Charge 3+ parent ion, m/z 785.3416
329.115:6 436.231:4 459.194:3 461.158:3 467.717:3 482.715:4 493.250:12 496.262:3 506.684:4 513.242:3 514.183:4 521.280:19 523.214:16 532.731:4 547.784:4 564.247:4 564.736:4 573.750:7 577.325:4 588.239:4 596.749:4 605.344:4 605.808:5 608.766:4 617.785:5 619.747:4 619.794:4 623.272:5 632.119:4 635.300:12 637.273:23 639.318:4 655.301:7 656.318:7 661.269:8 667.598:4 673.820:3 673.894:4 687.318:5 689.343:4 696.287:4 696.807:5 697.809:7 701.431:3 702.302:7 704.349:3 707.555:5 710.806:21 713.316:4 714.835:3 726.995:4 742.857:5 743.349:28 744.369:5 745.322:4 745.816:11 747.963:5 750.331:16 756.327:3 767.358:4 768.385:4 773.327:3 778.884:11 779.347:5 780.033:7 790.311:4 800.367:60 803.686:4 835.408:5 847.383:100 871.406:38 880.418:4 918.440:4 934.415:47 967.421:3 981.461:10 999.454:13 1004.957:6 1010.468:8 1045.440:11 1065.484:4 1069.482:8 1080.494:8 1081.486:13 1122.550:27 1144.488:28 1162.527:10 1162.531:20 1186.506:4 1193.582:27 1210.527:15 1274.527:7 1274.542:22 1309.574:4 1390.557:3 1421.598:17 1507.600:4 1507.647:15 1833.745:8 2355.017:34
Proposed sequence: TDENADHYVVEFSPDDPEFK [strong]
Formula: C104H144N24O39
Calculated mass: 2353.0023 Da
Precursor error: +0.3 ppm
Backbone bonds with an ion: 9 of 19
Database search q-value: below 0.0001
Protein's organism: Flavobacterium johnsoniae
Neutral mass: 2353.003 Da
Residues the ladder does not order: T1-D2, N4-V9, D16-K20
Peak assignments:
635.300,y5
750.331,y6
847.383,y7
934.415,y8
467.717,y8(2+)
1081.486,y9
1210.527,y10
1309.574,y11
655.301,y11(2+)
1004.957,y17(2+)
1069.482,y18(2+)
713.316,y18(3+)
1045.440,b9
523.214,b9(2+)
1144.488,b10
637.273,b11(2+)
710.806,b12(2+)
1507.647,b13
459.194,y8-NH3(2+)
532.731,y9-NH3(2+)
514.183,b5-NH3
564.247,b10-NH3(2+)
702.302,b12-NH3(2+)
745.322,b13-H2O(2+)
745.816,b13-NH3(2+)
779.347,p-H2O(3+)
Further peaks fit a co-eluting peptide: KPYETFGGEIAYQAGSYGFNR, 3+, precursor 785.71. Ions: y3 436.231, y4 493.250, y5 656.318, y6 743.349, y7 800.367, y8 871.406, b8 880.418, b10 1122.550, y10 1162.531, b11 1193.582

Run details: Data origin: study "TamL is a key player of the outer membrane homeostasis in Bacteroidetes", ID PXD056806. In terms of species, the sample is from Flavobacterium johnsoniae. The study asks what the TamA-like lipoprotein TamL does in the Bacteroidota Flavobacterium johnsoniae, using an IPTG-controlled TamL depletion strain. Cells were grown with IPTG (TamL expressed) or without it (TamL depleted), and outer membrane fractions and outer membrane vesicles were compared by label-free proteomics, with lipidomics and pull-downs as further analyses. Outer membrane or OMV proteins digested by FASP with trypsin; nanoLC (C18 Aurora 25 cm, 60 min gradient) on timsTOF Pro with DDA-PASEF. Experimental condition: medium: CYE medium. The proteins underwent trypsin digestion. The peptides were measured on timsTOF Pro.